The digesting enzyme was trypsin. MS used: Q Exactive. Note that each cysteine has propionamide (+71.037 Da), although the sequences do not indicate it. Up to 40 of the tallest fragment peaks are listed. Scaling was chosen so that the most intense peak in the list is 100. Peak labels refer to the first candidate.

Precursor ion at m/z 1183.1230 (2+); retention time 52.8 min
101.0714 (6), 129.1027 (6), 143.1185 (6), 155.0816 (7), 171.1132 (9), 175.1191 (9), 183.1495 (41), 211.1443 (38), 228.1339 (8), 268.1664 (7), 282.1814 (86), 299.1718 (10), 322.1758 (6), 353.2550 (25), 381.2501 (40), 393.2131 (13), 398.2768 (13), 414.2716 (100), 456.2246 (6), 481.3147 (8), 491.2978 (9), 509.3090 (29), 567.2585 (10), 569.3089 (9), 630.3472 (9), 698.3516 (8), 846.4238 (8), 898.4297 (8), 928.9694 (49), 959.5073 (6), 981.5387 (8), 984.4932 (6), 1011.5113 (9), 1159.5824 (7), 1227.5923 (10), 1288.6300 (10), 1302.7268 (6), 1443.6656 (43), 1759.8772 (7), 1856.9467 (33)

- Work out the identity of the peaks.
  y(4) 414.27
y(6) 630.35
y(8) 846.42
y(9) 959.51
y(11) 1159.58
y(12) 1288.63
y(16) 1759.88
y(17) 1856.95
y(17)²⁺ 928.97
b(2) 211.14
b(3) 282.18
b(4) 381.25
b(5) 509.31
y(1)-H2O 129.10
y(18)-NH3²⁺ 984.49
b(5)-H2O 491.30
a(2) 183.15
a(4) 353.26
a(5) 481.31
internal AV-CO 143.12
internal PG 155.08
internal AV 171.11
internal VQ 228.13
internal PGL 268.17
internal AVQ 299.17
internal PPNF 456.22
internal PPNFI 569.31
internal PPNFIE 698.35
Imm-Q 101.07

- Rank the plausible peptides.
  PIAVQPPNFIEAEITDTDPGLK (prob. 99%)

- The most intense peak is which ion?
  Ion y(4) is the peak at m/z 414.2716: the last 4 residues (PGLK), charge 1+.

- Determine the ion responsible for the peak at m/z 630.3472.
  The identity of the m/z 630.3472 peak is y(6): the last 6 residues (TDPGLK), charge 1+.